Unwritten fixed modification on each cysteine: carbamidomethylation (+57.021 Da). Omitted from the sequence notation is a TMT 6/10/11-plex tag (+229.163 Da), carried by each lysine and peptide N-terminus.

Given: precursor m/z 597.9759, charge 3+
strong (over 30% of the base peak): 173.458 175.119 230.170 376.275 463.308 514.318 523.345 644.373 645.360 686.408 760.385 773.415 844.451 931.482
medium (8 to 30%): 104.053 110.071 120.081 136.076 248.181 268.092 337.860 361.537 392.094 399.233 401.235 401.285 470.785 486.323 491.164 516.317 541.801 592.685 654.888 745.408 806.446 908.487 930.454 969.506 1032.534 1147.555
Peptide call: GNLMDTSAEQDLIR
Reliability: confident
Elemental formula: C71[13C]4H127N20[15N]O27S; Backbone bonds with an ion: 11 of 13; Protein: BBSome complex member BBS2 (BBS2, Q9BXC9); Residues: 326-339; Species: Homo sapiens; Order not shown by the fragments: G1-N2
Annotation: 104.053 [immonium M]; 175.119 [y1]; 230.170 [intact tag]; 401.235 [b2]; 401.285 [y3]; 486.323 [a3]; 514.318 [b3]; 516.317 [y4]; 644.373 [y5]; 645.360 [b4]; 760.385 [b5]; 773.415 [y6]; 844.451 [y7]; 930.454 [b7-H2O]; 931.482 [y8]; 1032.534 [y9]; 1147.555 [y10]

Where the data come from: This sample is of Homo sapiens origin. The protease used was trypsin. Mass spectrometer Orbitrap Fusion, fragmentation HCD.